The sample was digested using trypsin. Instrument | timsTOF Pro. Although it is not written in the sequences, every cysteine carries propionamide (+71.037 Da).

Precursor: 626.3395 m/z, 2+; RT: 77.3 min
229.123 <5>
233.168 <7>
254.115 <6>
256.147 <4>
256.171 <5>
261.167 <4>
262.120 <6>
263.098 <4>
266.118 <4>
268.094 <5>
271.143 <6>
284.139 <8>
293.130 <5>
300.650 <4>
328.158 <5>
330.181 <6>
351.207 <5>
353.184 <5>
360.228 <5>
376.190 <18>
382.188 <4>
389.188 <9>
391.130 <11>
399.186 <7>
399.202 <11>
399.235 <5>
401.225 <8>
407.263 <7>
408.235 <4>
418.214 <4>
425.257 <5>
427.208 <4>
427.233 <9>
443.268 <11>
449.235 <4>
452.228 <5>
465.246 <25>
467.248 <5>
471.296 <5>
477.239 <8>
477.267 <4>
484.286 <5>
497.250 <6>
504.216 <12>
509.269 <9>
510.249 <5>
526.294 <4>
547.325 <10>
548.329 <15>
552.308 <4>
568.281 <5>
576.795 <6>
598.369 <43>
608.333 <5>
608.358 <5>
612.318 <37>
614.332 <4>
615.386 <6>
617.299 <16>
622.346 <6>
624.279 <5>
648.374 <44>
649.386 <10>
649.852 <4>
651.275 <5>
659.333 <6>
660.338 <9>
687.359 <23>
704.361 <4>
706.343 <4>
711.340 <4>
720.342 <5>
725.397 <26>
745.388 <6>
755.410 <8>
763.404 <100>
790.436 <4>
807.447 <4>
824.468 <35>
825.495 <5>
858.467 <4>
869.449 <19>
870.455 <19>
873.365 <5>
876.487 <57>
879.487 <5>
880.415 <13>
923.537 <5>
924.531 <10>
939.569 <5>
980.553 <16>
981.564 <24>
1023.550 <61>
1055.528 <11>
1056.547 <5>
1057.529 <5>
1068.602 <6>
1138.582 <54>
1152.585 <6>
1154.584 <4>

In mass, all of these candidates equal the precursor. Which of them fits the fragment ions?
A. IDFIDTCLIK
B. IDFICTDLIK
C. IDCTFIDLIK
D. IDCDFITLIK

The answer is A.

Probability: 0.99
Peak identities:
- y6+, 763.404
- y8+, 1023.550
- y7+, 876.487
- y9+, 1138.582
- y5+, 648.374
- b3+, 376.190
- int IDTC, 504.216
- int DTC, 391.130
- y4+, 547.325
- int TCL, 389.188
- y6-H2O+, 745.388
- b2+, 229.123
- y7-H2O+, 858.467